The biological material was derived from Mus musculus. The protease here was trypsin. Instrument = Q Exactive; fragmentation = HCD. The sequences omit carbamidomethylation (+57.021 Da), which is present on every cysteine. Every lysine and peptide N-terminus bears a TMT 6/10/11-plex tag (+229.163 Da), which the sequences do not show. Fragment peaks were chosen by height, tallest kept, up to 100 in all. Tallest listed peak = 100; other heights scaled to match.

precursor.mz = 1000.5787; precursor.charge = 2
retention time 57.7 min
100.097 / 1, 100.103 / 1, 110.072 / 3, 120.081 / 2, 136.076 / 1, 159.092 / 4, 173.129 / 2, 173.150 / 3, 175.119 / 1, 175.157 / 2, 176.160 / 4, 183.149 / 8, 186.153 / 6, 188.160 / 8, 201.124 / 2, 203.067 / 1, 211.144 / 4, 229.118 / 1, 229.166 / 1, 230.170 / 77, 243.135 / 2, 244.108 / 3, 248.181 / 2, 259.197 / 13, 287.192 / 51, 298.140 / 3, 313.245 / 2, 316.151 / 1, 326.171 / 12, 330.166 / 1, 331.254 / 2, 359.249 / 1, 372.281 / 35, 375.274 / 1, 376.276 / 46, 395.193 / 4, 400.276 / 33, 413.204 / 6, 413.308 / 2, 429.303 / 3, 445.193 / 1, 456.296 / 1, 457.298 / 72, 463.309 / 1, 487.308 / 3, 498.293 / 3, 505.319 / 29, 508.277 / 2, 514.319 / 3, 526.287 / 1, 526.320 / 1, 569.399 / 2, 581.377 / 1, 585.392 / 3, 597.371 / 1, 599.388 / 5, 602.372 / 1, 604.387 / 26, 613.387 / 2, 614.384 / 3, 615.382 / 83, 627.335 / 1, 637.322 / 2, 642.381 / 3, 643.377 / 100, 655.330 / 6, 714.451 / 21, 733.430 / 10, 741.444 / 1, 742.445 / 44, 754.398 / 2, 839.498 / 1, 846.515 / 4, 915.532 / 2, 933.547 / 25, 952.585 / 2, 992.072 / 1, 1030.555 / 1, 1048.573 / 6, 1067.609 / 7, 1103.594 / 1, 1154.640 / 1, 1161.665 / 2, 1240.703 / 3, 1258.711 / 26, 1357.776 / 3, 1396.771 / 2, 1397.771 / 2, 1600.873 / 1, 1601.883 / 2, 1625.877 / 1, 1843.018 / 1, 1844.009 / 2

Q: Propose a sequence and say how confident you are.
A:
- GIGWVPIDSLEVEK, high

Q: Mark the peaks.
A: 643.377 -> b4+ | 615.382 -> a4+ | 230.170 -> tag ion | 457.298 -> b3+ | 287.192 -> b1+ | 376.276 -> y1+ | 742.445 -> b5+ | 372.281 -> a2+ | 400.276 -> b2+ | 505.319 -> y2+ | 604.387 -> y3+ | 1258.711 -> y9+ | 933.547 -> y6+ | 714.451 -> a5+ | 259.197 -> a1+ | 326.171 -> int(PID) | 733.430 -> y4+ | 183.149 -> int(PI-CO) | 1067.609 -> b8+ | 413.204 -> int(PIDS) | 1048.573 -> y7+ | 655.330 -> int(PIDSLE) | 211.144 -> int(PI) | 846.515 -> y5+ | 159.092 -> Imm-W | 244.108 -> int(GW) | 1357.776 -> y10+ | 487.308 -> y2-H2O+ | 1240.703 -> y9-H2O+ | 429.303 -> a3+ | 298.140 -> int(IDS-H2O) | 1397.771 -> b11+ isotope | 1396.771 -> b11+ | 952.585 -> b7+ | 173.129 -> int(SL-CO) | 1601.883 -> y12+ isotope | 201.124 -> int(SL) | 915.532 -> y6-H2O+ | 243.135 -> int(LE) | 1161.665 -> y8+ | 316.151 -> int(IDS) | 1154.640 -> b9+ | 526.287 -> int(PIDSL) | 1030.555 -> y7-H2O+ | 445.193 -> int(DSLE) | 330.166 -> int(SLE) | 359.249 -> y1-NH3+ | 1600.873 -> y12+ | 229.118 -> int(ID) | 992.072 -> prec-NH3++ | 839.498 -> b6+ | 203.067 -> int(DS)

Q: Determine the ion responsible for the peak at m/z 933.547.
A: m/z 933.547 is assigned as y6+, that is, the last 6 residues (SLEVEK), charge 1+.

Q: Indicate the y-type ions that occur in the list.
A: y1, y2, y3, y4, y5, y6, y7, y8, y9, y10 and y12.